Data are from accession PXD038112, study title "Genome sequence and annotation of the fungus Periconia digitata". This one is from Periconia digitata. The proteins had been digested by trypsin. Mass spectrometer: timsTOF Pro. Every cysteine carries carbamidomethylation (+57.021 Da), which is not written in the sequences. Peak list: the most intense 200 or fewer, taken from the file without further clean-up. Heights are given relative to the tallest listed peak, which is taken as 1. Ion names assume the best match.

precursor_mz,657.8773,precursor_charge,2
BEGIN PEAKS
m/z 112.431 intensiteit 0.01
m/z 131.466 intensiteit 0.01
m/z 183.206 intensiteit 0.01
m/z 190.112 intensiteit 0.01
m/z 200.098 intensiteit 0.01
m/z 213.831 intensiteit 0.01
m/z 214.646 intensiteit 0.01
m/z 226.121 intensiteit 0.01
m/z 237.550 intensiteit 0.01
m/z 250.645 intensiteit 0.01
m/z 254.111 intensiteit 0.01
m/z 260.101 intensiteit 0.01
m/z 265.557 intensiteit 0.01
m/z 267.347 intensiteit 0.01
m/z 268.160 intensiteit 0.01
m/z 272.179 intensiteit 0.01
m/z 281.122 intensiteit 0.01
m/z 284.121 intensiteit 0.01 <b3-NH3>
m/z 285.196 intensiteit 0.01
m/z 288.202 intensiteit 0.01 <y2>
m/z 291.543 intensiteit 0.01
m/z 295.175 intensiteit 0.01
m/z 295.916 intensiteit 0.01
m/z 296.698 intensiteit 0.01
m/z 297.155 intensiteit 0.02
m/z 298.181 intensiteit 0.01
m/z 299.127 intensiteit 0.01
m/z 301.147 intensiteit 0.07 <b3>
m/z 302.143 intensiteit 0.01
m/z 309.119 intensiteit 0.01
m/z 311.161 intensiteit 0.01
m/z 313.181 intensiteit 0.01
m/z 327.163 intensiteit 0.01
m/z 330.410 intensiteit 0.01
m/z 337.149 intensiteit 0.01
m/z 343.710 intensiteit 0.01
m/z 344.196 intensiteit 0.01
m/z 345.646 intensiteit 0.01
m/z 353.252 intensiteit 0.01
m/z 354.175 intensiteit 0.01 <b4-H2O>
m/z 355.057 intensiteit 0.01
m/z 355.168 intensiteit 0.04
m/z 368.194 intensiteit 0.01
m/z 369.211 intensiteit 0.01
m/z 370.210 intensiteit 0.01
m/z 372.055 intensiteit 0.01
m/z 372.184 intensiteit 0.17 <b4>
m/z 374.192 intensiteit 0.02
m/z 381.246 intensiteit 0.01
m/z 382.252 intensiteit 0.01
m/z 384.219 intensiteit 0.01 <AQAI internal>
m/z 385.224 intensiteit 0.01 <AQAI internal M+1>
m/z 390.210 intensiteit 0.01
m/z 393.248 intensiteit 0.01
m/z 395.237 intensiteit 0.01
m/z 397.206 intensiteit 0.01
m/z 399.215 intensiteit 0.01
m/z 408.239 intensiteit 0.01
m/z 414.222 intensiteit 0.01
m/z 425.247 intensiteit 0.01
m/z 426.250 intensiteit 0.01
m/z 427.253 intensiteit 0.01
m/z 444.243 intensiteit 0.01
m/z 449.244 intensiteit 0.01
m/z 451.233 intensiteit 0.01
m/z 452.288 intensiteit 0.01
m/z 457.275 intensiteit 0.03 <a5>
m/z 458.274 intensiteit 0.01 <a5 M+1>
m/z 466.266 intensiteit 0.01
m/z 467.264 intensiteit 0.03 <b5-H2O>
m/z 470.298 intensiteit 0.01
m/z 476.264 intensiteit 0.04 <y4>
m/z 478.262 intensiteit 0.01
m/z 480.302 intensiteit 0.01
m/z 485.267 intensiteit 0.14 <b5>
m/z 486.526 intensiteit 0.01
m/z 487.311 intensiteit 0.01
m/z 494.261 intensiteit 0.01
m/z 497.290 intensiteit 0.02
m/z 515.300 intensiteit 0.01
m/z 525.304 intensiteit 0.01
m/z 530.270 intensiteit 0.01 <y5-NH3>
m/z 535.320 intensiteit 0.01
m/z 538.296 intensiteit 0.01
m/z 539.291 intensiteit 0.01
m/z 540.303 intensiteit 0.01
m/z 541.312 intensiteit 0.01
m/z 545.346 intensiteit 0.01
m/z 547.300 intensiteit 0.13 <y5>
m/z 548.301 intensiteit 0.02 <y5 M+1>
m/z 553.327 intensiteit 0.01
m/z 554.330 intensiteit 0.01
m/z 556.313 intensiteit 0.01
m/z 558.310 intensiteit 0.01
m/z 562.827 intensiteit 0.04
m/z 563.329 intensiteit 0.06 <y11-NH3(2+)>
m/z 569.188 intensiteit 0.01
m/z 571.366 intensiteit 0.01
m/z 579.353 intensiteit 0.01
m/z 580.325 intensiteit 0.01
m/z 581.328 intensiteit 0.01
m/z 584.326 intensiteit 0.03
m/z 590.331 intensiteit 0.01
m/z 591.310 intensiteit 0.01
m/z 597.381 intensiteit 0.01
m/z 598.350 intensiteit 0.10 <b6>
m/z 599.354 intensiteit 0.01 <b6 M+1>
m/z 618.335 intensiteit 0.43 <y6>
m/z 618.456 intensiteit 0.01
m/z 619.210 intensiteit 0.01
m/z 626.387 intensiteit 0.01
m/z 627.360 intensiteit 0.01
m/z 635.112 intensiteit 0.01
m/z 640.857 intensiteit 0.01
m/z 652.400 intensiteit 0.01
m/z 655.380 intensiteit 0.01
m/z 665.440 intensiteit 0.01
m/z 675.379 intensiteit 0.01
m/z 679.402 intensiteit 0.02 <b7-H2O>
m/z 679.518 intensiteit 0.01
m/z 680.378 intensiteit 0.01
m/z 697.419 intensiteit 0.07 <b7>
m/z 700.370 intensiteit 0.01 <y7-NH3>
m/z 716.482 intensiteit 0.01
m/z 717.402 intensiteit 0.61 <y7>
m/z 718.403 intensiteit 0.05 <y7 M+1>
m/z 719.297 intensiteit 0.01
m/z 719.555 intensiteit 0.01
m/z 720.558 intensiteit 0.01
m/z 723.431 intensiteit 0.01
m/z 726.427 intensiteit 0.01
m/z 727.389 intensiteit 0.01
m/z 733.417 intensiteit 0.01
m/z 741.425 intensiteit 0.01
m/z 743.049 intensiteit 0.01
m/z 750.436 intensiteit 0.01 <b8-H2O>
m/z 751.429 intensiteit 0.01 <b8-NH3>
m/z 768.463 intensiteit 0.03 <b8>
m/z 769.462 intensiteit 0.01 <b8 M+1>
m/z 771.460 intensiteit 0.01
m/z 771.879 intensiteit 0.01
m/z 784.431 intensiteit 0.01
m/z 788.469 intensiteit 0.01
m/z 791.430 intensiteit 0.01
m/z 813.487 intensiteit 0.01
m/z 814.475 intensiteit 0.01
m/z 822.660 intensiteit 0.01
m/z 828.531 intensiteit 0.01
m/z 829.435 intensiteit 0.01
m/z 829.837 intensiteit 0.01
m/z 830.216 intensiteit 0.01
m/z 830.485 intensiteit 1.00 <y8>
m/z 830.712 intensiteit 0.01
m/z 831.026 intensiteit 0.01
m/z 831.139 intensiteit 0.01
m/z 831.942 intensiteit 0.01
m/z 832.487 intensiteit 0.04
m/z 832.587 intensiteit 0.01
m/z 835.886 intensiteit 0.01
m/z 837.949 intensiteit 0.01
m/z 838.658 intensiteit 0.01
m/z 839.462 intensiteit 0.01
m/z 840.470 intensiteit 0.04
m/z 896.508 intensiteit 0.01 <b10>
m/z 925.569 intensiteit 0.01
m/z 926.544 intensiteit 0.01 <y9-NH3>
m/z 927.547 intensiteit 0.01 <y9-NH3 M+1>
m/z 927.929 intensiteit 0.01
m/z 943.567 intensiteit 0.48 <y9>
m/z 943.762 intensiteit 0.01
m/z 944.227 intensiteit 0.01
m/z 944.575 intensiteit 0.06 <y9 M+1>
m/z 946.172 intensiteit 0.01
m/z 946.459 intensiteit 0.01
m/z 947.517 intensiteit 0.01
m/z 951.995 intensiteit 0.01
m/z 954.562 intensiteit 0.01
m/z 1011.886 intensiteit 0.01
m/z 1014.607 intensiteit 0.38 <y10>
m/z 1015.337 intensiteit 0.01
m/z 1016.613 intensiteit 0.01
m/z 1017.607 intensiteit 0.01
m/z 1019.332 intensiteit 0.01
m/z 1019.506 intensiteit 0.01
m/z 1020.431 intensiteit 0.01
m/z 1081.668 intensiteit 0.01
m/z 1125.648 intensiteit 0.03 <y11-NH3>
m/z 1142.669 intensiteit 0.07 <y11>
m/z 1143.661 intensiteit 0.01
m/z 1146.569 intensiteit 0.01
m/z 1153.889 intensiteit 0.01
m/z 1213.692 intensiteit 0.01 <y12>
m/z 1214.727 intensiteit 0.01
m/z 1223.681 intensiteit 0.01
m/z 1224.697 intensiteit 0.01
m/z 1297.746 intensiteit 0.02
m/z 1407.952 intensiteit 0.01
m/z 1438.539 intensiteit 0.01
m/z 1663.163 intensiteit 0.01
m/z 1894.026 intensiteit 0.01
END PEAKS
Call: TAQAILVAAGMLR [firm, 99%]
PTMs: none; Calculated mass: 1313.7489 Da; Explained intensity: 79%; Source protein: Uncharacterized protein (PDIGIT_LOCUS12450, A0A9W4UQT6); Measured neutral mass: 1313.740 Da; Stretches of unproven order: L12-R13